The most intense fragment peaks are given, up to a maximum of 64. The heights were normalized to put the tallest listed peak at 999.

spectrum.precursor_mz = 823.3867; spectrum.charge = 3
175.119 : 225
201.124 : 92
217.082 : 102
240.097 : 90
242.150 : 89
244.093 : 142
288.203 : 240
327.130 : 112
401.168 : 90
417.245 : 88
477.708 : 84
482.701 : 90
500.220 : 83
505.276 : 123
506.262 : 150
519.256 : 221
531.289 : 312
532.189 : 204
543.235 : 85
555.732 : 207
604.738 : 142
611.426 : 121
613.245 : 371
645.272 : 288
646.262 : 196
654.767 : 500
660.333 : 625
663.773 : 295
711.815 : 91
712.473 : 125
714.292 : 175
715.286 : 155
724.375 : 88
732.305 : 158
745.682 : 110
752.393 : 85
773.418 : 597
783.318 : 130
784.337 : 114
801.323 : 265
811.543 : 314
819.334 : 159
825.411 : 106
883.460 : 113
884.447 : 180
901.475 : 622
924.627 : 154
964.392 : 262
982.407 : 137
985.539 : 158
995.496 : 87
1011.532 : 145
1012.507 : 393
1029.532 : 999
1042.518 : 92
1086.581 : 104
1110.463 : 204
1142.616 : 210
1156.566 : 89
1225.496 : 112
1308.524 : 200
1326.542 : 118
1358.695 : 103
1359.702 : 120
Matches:
  [+27.9949]-HNHDLSSYQDTIQQLENELR	80%
Measured neutral mass: 2467.138 Da
Explained peaks: 175.119: y(1) | 201.124: LS internal | 217.082: DT internal | 242.150: IQ internal | 244.093: QD internal | 288.203: y(2) | 401.168: b(7)-H2O(2+) | 417.245: y(3) | 482.701: b(8)-H2O(2+) | 506.262: y(8)-H2O(2+) | 531.289: y(4) | 532.189: b(4) | 555.732: b(9)(2+) | 604.738: b(10)-NH3(2+) | 613.245: b(10)(2+) | 645.272: b(5) | 654.767: b(11)-H2O(2+) | 660.333: y(5) | 663.773: b(11)(2+) | 714.292: b(6)-H2O | 715.286: b(6)-NH3 | 732.305: b(6) | 773.418: y(6) | 784.337: b(13)(2+) | 801.323: b(7)-H2O | 819.334: b(7) | 825.411: y(13)(2+) | 883.460: y(7)-H2O | 884.447: y(7)-NH3 | 901.475: y(7) | 964.392: b(8)-H2O | 982.407: b(8) | 1011.532: y(8)-H2O | 1012.507: y(8)-NH3 | 1029.532: y(8) | 1110.463: b(9) | 1142.616: y(9) | 1225.496: b(10) | 1308.524: b(11)-H2O | 1326.542: b(11) | 1358.695: y(11) | 1359.702: y(11)+i

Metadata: The study covers Homo sapiens and Mus musculus. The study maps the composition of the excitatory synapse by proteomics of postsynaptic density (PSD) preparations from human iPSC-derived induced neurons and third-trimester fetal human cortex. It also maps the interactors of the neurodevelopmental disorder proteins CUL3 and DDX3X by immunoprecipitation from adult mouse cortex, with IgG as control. Sample details: strain: hiPSC-derived induced neurons; material: induced neurons; time: 3 weeks; extract: postsynaptic density fraction. Proteins were subjected to digestion with trypsin. Mass spectrometer Q Exactive, fragmentation HCD.